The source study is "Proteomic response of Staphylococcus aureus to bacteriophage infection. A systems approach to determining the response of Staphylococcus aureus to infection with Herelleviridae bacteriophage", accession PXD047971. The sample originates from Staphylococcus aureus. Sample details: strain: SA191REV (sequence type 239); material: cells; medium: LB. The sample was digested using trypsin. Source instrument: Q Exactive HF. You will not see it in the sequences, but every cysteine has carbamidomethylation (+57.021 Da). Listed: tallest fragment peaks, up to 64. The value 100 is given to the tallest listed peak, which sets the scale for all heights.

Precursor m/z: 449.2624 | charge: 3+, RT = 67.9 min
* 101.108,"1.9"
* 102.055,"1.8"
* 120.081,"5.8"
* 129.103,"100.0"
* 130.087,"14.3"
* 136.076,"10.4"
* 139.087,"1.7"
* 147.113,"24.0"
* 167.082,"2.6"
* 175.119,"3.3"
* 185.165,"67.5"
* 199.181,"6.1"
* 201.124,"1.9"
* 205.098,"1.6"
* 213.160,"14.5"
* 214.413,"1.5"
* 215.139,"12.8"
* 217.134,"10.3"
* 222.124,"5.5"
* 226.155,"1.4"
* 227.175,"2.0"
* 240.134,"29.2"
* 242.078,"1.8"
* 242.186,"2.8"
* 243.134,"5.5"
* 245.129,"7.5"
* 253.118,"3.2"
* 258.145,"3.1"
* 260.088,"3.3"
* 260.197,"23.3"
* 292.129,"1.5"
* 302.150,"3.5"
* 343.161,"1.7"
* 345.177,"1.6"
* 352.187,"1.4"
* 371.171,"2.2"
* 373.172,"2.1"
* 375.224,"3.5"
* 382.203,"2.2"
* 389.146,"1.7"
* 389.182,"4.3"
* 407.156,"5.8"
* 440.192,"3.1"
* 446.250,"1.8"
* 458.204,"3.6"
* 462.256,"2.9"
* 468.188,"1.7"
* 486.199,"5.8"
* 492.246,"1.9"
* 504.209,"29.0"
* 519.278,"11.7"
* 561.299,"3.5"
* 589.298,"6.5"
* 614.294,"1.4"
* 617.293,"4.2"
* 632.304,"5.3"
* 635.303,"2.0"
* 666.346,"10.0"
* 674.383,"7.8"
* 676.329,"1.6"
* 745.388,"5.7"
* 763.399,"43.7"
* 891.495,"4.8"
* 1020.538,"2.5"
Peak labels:
101.108  imm(K)
102.055  imm(E)
120.081  imm(F)
129.103  y1-18
130.087  y1-17
147.113  y1
185.165  a2
205.098  int(FG)
213.160  b2
215.139  int(IE-28)
217.134  int(PF-28)
226.155  int(KP)
240.134  int(EK-18)
242.078  int(GSD-18)
242.186  y2-18
243.134  int(IE)
245.129  int(PF)
258.145  int(EK)
260.088  int(GSD)
260.197  y2
292.129  int(FGS)
302.150  int(PFG)
373.172  int(GSDL)
375.224  y3
382.203  y7^2
389.182  int(PFGS)
407.156  int(FGSD)
446.250  y8^2
462.256  y4
504.209  int(PFGSD)
519.278  y5
617.293  int(PFGSDL)
666.346  y6
745.388  y7-18
763.399  y7
891.495  y8
1020.538  y9
Leading candidate: LVIEKPFGSDLK
Confidence in the match: high
Chemical formula: C63H104N14O18
Share of listed intensity explained: 84%
Bond coverage: 10 of 11
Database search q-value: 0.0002
Observed mass: 1344.765 Da